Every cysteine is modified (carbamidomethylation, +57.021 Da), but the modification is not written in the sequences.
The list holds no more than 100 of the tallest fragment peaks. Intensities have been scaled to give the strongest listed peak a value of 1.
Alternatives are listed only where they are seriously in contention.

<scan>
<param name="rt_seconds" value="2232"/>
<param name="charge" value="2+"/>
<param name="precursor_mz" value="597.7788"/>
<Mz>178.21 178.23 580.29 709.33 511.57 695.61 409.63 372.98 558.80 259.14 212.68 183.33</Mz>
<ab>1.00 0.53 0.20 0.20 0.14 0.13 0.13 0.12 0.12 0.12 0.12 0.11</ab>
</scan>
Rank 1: [Acetyl]-SNK[GG]EGSGGFR (confidence 0.60)
Observed mass: 1193.543 Da
Peak labels: y6+ 580.29, y7+ 709.33

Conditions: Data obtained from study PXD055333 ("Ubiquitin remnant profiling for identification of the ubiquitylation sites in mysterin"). Species of origin: Homo sapiens. Sample conditions: strain: HEK293T; material: cells; genotype: mysterin ATPase mutant (K2426A/K2775A) overexpression; extract: K-ε-GG ubiquitin remnant peptide enrichment. For digestion, trypsin was used. Peptides were fragmented with HCD and the spectra were recorded on Orbitrap Fusion Lumos.